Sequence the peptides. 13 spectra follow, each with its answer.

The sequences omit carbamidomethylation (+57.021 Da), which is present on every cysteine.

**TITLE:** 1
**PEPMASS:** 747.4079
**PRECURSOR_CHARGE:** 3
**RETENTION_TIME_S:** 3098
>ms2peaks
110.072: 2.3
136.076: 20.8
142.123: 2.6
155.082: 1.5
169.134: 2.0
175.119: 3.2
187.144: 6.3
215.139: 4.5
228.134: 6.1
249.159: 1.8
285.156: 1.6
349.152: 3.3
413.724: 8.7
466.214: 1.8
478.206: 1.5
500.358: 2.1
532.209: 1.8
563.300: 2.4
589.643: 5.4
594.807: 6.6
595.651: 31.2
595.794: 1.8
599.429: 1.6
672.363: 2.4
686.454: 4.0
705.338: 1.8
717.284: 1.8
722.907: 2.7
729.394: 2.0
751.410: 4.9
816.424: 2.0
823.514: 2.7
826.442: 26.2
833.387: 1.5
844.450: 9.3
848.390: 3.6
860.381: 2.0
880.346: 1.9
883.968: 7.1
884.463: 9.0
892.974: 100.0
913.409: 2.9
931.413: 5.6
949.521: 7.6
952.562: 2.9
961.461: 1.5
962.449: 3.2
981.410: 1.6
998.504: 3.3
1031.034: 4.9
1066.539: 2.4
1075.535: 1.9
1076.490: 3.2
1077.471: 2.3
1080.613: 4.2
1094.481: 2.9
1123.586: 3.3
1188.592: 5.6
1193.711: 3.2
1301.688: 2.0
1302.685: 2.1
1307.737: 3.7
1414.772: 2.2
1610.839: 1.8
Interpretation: INIPTHSGPAAEILPGPLEGTR
Assignment confidence: fairly confident
Protein: Methylcytosine dioxygenase TET1 (TET1, Q8NFU7)
Protein positions: 201-222
Taxon: Homo sapiens
Precursor neutral mass: 2239.202 Da
Assigned peaks:
y1: 175.119
y6: 672.363
y7: 729.394
y8: 826.442
y8 2+: 413.724
b2: 228.134
b12: 1188.592
b12 2+: 594.807
b13: 1301.688
b14: 1414.772
y18-H2O 2+: 892.974
GP internal: 155.082
imm(H): 110.072
b13 13C: 1302.685

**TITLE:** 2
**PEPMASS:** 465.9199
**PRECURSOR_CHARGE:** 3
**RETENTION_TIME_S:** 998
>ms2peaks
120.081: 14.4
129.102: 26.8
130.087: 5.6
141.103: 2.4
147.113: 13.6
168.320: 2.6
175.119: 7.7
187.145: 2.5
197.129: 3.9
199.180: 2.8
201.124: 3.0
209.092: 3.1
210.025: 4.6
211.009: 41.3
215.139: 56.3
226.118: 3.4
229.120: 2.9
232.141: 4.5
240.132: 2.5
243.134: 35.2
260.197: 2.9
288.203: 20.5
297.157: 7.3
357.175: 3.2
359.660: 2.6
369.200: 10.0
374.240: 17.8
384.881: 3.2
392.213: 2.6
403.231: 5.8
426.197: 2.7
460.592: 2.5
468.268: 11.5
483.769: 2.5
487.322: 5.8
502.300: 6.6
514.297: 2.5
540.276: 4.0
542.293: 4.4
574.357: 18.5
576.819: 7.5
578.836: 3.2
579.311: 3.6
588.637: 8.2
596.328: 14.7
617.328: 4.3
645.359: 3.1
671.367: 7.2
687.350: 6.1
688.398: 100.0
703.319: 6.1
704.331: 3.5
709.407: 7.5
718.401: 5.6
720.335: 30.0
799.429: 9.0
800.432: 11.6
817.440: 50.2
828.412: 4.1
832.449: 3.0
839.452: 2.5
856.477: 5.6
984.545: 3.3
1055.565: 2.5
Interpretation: KDPAQFLQVHGR
Assignment confidence: confident
Protein: CLK4-associating serine/arginine rich protein (CLASRP, Q8N2M8)
Protein positions: 35-46
Taxon: Homo sapiens
Precursor neutral mass: 1394.738 Da
Assigned peaks:
y1: 175.119
y2: 232.141
y3: 369.200
y4: 468.268
y5: 596.328
y6: 709.407
y7: 856.477
y8: 984.545
y9: 1055.565
y10 2+: 576.819
y10 3+: 384.881
b5: 540.276
b6: 687.350
b7: 800.432
y7-NH3: 839.452
b2-H2O: 226.118
imm(F): 120.081

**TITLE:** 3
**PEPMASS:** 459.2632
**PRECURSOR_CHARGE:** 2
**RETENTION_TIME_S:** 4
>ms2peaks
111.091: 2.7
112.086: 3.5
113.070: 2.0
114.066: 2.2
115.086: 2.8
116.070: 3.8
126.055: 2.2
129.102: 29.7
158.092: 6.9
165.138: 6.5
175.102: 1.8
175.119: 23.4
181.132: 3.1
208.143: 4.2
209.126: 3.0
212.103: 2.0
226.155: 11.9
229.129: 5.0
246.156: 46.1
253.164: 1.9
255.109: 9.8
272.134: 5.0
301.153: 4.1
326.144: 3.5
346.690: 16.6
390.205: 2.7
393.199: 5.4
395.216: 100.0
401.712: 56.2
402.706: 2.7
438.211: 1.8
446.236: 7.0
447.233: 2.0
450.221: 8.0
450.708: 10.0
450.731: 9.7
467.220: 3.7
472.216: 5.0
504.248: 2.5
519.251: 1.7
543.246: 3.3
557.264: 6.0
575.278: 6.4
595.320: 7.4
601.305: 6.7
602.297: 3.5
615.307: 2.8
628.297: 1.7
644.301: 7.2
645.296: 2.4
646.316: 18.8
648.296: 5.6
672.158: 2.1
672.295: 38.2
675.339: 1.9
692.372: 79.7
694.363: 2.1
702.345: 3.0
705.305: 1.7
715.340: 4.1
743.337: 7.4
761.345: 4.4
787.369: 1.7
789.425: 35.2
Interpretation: KPPKYER
Assignment confidence: confident
Protein: Ribosome biogenesis protein NSA2 homolog (NSA2, O95478)
Protein positions: 163-169
Taxon: Homo sapiens
Precursor neutral mass: 916.512 Da
Assigned peaks:
y1: 175.119
y3: 467.220
y4: 595.320
y5: 692.372
y5 2+: 346.690
y6: 789.425
y6 2+: 395.216
b2: 226.155
y1-NH3: 158.092
y5-NH3: 675.339
b2-H2O: 208.143
b2-NH3: 209.126
imm(R-NH3): 112.086

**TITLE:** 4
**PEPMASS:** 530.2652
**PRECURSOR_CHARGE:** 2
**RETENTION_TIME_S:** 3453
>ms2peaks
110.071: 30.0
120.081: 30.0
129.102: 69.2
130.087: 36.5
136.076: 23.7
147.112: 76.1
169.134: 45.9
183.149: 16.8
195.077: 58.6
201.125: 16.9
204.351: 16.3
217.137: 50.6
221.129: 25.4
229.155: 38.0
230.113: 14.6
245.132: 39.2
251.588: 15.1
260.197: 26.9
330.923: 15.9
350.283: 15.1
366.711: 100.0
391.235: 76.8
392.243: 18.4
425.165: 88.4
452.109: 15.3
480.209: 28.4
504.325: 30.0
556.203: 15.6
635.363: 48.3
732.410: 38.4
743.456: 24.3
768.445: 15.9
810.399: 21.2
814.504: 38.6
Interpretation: [Gln->pyro-Glu]-QTDPMIMLK
Assignment confidence: confident
Protein: WD40 repeat-containing protein SMU1 (SMU1, Q2TAY7)
Protein positions: 99-107
Taxon: Homo sapiens
Precursor neutral mass: 1058.516 Da
Assigned peaks:
y1: 147.112
y2: 260.197
y3: 391.235
y4: 504.325
y5: 635.363
y6: 732.410
y6 2+: 366.711
b4: 425.165
b5: 556.203
y1-H2O: 129.102
y1-NH3: 130.087
b2-H2O: 195.077
MI-CO internal: 217.137
MI internal: 245.132

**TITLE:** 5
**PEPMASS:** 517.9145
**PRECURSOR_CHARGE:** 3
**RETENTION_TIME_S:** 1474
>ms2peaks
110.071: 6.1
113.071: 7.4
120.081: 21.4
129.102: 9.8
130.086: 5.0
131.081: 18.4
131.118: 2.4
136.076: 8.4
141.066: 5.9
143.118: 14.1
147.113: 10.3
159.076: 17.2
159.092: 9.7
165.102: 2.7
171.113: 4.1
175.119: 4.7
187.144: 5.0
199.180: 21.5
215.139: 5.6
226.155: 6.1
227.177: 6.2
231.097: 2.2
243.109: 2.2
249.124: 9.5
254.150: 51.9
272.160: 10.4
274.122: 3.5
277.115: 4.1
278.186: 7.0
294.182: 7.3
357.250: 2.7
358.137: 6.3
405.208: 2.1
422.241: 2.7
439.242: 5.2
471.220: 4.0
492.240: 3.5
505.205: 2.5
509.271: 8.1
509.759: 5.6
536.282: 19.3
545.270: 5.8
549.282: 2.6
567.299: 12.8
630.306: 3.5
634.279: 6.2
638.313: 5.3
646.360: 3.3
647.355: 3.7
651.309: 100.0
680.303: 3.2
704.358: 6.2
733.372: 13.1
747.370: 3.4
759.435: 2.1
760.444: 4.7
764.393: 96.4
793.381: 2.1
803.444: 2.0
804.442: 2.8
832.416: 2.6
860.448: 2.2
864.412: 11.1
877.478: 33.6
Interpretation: FEWAWQHPHASR
Assignment confidence: fairly confident
Protein: Structure-specific endonuclease subunit SLX1 (SLX1A, Q9BQ83)
Protein positions: 81-92
Taxon: Homo sapiens
Precursor neutral mass: 1550.722 Da
Assigned peaks:
y1: 175.119
y5: 567.299
y6: 704.358
y7: 832.416
y9 2+: 545.270
y10 2+: 638.313
b2: 277.115
b11-H2O 2+: 680.303
a2: 249.124
imm(H): 110.071
imm(F): 120.081
imm(W): 159.092

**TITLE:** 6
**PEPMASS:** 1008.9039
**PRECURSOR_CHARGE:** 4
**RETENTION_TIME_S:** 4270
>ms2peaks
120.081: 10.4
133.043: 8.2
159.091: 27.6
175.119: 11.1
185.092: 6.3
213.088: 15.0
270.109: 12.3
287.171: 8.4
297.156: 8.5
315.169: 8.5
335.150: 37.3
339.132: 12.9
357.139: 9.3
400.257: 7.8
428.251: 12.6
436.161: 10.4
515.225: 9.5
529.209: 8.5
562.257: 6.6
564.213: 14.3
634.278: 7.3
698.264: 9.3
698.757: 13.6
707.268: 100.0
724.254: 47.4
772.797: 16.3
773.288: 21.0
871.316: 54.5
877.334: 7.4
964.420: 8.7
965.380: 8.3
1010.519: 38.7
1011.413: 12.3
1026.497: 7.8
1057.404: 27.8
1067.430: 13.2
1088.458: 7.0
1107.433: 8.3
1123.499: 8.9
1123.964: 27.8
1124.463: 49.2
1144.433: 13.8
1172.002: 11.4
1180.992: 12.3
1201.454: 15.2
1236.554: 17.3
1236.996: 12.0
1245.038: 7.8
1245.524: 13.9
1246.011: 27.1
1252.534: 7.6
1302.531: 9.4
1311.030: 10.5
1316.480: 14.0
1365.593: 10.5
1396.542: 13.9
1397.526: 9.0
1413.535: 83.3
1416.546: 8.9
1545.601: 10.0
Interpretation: GGSLLCCESCPAAFHPDCLNIEMPDGSWFCNDCR
Assignment confidence: fairly confident
Protein: Histone-lysine N-methyltransferase NSD2 (NSD2, O96028)
Protein positions: 840-873
Taxon: Homo sapiens
Precursor neutral mass: 4031.586 Da
Assigned peaks:
y1: 175.119
y2: 335.150
y4: 564.213
y5: 724.254
y6: 871.316
y6 2+: 436.161
y7: 1057.404
y7 2+: 529.209
y8: 1144.433
y9: 1201.454
y10: 1316.480
y11: 1413.535
y11 2+: 707.268
y12 2+: 772.797
b4: 315.169
b5: 428.251
b20 2+: 1123.964
b22 2+: 1245.038
y11-H2O 2+: 698.264
y11-NH3 2+: 698.757
b4-H2O: 297.156
b21-NH3 2+: 1172.002
a4: 287.171
a5: 400.257
PD-CO internal: 185.092
PD internal: 213.088
PDG internal: 270.109
PDGS internal: 357.139
imm(F): 120.081
imm(C(cam)): 133.043
imm(W): 159.091
b20 2+ 13C: 1124.463

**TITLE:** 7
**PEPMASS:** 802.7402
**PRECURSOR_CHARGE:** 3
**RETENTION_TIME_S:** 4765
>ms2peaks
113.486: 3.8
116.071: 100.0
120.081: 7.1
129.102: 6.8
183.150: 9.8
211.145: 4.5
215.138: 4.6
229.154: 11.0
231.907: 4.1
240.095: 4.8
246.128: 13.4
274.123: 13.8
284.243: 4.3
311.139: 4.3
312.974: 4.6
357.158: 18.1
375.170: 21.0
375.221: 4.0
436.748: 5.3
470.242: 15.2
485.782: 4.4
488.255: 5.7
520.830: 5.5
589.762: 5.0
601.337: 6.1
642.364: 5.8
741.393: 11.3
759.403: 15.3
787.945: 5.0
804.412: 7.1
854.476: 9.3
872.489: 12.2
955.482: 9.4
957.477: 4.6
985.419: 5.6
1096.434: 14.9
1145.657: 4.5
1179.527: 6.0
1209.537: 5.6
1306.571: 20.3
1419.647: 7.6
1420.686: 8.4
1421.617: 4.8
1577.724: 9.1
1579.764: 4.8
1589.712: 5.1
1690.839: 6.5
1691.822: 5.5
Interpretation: CLTIITGLPIPDHLDCTEQLP
Assignment confidence: fairly confident
Protein: E3 ubiquitin-protein ligase Midline-1 (MID1, O15344)
Protein positions: 647-667
Taxon: Homo sapiens
Precursor neutral mass: 2405.199 Da
Assigned peaks:
y1: 116.071
y2: 229.154
b2: 274.123
b3: 375.170
b4: 488.255
b5: 601.337
b7: 759.403
b8: 872.489
y2-H2O: 211.145
y11-H2O: 1306.571
y12-H2O: 1419.647
b3-H2O: 357.158
b4-H2O: 470.242
b7-H2O: 741.393
b8-H2O: 854.476
a2: 246.128
LT internal: 215.138

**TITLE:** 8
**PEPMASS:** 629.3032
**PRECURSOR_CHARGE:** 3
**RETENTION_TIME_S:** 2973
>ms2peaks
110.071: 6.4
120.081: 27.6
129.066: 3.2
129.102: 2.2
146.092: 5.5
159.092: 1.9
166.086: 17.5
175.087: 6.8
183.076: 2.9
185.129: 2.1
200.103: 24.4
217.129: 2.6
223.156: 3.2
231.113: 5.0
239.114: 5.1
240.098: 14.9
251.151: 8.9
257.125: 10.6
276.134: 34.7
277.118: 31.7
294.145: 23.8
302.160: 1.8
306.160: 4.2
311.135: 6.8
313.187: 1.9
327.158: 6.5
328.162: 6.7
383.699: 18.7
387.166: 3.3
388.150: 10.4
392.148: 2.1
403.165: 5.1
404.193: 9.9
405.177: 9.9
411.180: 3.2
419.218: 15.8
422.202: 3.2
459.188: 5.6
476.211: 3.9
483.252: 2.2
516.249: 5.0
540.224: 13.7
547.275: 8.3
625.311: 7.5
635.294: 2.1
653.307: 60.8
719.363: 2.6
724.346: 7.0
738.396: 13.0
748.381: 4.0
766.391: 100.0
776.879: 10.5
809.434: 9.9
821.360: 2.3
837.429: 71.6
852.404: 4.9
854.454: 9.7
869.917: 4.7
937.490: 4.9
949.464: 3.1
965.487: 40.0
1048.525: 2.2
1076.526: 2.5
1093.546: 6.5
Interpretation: FWDFELVKDENSTQK
Assignment confidence: fairly confident
Protein: WD repeat-containing protein 3 (WDR3, Q9UNX4)
Protein positions: 522-536
Taxon: Homo sapiens
Precursor neutral mass: 1884.888 Da
Assigned peaks:
y7: 821.360
y7 2+: 411.180
y8: 949.464
y9: 1048.525
y12 2+: 719.363
y13 2+: 776.879
y14 2+: 869.917
y1-H2O: 129.102
y9-NH3 2+: 516.249
a2: 306.160
imm(F): 120.081
imm(W): 159.092

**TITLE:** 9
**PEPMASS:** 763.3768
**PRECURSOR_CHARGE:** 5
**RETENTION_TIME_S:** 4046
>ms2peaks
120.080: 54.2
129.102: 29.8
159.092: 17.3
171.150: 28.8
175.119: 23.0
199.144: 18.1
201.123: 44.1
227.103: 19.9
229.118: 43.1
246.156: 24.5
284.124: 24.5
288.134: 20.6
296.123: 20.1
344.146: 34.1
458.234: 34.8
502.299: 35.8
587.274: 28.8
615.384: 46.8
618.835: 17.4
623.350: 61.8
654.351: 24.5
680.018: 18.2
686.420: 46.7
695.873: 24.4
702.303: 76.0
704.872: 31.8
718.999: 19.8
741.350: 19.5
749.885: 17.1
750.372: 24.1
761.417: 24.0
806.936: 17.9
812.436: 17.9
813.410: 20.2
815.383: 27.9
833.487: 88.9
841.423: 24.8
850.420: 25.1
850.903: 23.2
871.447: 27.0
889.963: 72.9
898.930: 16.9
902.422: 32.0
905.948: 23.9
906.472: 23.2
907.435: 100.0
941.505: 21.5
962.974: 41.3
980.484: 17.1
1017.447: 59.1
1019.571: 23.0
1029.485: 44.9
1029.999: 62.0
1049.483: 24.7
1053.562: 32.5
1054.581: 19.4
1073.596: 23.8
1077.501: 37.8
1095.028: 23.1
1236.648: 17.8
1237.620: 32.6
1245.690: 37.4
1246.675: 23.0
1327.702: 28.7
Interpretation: RPEAAKEEAAWASSSAGNPADGLATEPESVFALDVLR
Assignment confidence: fairly confident
Protein: Surfeit locus protein 6 (SURF6, O75683)
Protein positions: 82-118
Taxon: Homo sapiens
Precursor neutral mass: 3811.848 Da
Assigned peaks:
y1: 175.119
y4: 502.299
y5: 615.384
y6: 686.420
y7: 833.487
y11: 1245.690
y11 2+: 623.350
b17 2+: 850.420
b18 2+: 907.435
b22 2+: 1077.501
b18-NH3 2+: 898.930
PAD internal: 284.124
imm(F): 120.080
imm(W): 159.092

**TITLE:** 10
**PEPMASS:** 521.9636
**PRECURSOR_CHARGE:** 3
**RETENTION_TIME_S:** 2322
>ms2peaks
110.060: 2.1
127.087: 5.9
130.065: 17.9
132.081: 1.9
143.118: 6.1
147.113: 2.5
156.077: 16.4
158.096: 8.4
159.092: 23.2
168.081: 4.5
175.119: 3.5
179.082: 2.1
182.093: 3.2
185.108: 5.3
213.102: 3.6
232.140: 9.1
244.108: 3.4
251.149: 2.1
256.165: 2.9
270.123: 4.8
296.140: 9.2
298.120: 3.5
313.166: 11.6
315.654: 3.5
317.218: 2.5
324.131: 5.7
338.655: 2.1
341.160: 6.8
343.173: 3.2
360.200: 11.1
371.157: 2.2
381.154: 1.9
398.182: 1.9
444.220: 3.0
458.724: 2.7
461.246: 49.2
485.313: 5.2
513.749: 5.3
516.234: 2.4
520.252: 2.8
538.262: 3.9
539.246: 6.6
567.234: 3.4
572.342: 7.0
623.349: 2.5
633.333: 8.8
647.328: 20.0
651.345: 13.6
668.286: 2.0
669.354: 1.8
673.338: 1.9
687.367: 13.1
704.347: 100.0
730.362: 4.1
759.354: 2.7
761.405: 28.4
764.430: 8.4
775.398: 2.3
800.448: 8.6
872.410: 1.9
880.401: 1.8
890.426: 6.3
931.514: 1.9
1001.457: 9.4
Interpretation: IHAESLLLDSPAVAK
Assignment confidence: confident
Protein: Oxysterol-binding protein-related protein 3 (OSBPL3, Q9H4L5)
Protein positions: 401-415
Taxon: Homo sapiens
Precursor neutral mass: 1562.869 Da
Assigned peaks:
y1: 147.113
y3: 317.218
y5: 485.313
y6: 572.342
y7: 687.367
y8: 800.448
b2: 251.149
b5: 538.262
b6: 651.345
b7: 764.430
y7-H2O: 669.354
b5-H2O: 520.252
b6-H2O: 633.333
a6: 623.349

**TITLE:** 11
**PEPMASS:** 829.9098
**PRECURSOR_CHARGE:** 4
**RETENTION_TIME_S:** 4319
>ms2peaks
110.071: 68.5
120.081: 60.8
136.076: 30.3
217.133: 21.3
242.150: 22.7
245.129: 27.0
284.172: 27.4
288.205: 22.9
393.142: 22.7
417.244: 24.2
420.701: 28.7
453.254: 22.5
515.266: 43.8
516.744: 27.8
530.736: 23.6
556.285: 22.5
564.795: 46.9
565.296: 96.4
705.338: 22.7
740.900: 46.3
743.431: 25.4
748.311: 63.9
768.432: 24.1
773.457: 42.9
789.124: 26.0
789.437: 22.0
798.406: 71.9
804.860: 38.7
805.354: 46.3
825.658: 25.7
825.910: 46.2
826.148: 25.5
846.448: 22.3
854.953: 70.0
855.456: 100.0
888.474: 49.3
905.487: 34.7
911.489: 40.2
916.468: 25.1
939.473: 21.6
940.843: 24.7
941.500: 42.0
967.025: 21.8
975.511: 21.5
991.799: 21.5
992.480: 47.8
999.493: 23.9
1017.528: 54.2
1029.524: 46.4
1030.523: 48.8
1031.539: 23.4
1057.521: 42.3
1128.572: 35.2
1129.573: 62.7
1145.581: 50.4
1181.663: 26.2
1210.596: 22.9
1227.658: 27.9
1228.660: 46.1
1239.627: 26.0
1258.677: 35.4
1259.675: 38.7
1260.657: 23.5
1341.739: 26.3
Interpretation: FPVCQAHGYFCQLIDGLEYLHSQGIVHK
Assignment confidence: confident
Protein: Serine/threonine-protein kinase STK11 (STK11, Q15831)
Protein positions: 148-175
Taxon: Homo sapiens
Precursor neutral mass: 3315.610 Da
Assigned peaks:
y2: 284.172
y7: 768.432
y8: 905.487
y8 2+: 453.254
y10: 1181.663
y13 2+: 740.900
y14 2+: 798.406
y15 2+: 854.953
y16 2+: 911.489
y17 2+: 975.511
y20 2+: 1210.596
y25 3+: 991.799
b2: 245.129
b7 2+: 420.701
b9 2+: 530.736
b12 2+: 748.311
b13 2+: 804.860
b27 3+: 1057.521
y8-NH3: 888.474
y15-NH3 2+: 846.448
y17-NH3 2+: 967.025
a2: 217.133
precursor-NH3 4+: 825.658
QL internal: 242.150
CQLI internal: 515.266
imm(H): 110.071
imm(F): 120.081
imm(Y): 136.076
precursor-NH3 4+ 13C: 825.910
y15 2+ 13C: 855.456

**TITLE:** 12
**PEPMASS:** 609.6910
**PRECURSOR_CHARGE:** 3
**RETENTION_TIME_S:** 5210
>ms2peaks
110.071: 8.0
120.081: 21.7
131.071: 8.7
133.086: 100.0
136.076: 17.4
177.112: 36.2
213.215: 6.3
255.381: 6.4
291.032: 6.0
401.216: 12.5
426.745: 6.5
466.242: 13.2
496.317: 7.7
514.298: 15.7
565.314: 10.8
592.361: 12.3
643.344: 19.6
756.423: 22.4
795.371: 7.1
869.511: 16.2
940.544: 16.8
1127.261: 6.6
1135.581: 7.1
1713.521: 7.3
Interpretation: VFTLDVVLALLELPER
Assignment confidence: fairly confident
Protein: Condensin-2 complex subunit D3 (NCAPD3, P42695)
Protein positions: 410-425
Taxon: Homo sapiens
Precursor neutral mass: 1826.051 Da
Assigned peaks:
y3: 401.216
y4: 514.298
y5: 643.344
y6: 756.423
y7: 869.511
y8: 940.544
y7-NH3 2+: 426.745
imm(F): 120.081

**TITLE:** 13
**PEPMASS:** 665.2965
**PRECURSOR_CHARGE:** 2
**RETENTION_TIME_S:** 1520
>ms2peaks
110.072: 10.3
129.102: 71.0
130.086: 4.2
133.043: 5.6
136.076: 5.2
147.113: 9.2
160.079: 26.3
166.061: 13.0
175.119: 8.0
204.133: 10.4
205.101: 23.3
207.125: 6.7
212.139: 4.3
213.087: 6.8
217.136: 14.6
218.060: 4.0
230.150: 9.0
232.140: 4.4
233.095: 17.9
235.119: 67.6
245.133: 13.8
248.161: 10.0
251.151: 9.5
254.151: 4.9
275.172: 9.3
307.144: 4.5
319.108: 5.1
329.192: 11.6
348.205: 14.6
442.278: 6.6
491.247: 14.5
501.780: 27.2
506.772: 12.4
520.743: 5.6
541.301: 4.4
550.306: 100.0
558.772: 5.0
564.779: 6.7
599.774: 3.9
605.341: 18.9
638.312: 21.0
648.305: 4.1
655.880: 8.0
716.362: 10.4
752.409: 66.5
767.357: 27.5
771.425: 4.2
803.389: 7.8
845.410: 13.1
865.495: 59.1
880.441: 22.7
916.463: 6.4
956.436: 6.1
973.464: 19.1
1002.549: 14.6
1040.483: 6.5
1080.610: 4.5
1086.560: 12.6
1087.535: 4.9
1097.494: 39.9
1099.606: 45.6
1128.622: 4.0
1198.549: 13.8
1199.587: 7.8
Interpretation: MTGCLEFSEAGK
Assignment confidence: confident
Protein: Cell division cycle-associated protein 2 (CDCA2, Q69YH5)
Protein positions: 161-172
Taxon: Homo sapiens
Precursor neutral mass: 1328.578 Da
Assigned peaks:
y1: 147.113
y2: 204.133
y3: 275.172
y5: 491.247
y6: 638.312
y7: 767.357
y8: 880.441
y9: 1040.483
y9 2+: 520.743
y10: 1097.494
y11: 1198.549
y11 2+: 599.774
b2: 233.095
y1-H2O: 129.102
y1-NH3: 130.086
a2: 205.101
TGC internal: 319.108
imm(C(cam)): 133.043

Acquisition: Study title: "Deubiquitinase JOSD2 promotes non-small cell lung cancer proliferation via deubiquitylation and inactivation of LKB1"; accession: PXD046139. Material from Homo sapiens was analysed. The study asks how the deubiquitinase JOSD2 promotes non-small cell lung cancer growth, and it identifies LKB1 as a substrate whose kinase activity JOSD2 suppresses. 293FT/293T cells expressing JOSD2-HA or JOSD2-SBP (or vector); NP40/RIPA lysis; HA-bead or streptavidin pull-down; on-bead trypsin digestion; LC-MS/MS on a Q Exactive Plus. The sample: material: cell lysate affinity pull-down. Digested with trypsin. Instrument used: Q Exactive Plus. Fragmentation used: HCD.